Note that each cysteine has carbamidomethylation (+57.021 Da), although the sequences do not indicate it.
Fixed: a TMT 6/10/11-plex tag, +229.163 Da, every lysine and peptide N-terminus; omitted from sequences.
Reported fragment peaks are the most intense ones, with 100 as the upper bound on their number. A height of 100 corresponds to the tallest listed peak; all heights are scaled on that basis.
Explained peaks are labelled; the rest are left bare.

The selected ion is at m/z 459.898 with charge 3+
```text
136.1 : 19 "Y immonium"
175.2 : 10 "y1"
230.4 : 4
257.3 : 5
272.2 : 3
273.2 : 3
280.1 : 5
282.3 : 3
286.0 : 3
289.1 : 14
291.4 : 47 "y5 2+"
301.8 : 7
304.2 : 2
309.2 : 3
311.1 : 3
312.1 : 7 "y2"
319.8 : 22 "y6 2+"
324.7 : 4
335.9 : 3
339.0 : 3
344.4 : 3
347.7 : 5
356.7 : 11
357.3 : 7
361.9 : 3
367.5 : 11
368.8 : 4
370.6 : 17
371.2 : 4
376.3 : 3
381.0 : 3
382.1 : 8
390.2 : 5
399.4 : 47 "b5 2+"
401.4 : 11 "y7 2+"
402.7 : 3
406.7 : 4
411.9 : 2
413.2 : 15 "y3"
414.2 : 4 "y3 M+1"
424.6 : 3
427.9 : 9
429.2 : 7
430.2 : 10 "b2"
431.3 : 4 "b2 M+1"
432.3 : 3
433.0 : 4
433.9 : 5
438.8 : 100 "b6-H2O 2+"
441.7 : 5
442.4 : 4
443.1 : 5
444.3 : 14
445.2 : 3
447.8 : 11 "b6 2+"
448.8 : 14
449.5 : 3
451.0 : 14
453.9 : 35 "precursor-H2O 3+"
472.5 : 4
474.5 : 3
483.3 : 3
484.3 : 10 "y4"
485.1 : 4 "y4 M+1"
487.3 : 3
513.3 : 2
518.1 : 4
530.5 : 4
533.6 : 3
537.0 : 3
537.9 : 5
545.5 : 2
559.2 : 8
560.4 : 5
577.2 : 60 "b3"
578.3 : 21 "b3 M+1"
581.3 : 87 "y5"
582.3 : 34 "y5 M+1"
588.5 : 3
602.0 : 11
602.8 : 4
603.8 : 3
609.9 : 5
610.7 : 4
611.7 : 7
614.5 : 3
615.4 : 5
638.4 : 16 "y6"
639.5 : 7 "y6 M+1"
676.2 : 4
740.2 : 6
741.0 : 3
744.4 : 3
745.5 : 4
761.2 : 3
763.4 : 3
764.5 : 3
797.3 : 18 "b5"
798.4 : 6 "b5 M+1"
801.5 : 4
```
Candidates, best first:
  AEM[Oxidation]YGPATHR - confident, 99%
PTMs: oxidation on M3
Monoisotopic mass: 1376.6710 Da
Share of listed intensity explained: 62%
Backbone bonds with an ion: 8 of 9
From protein: PAS domain S-box protein (PAPYR_6182, A0ABQ8UHE1)
Location: 1011-1020
Protein's organism: Paratrimastix pyriformis

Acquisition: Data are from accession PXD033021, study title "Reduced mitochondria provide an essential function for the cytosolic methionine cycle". Origin (species): Paratrimastix pyriformis. Recorded for this sample: material: cells; tmt channels: differential centrifugation subcellular fractions (LOPIT). Enzymatic digestion was performed using trypsin. Spectra were acquired by CID fragmentation; the instrument was Orbitrap Fusion. Fragment masses are of low resolution, good to about 0.5 m/z.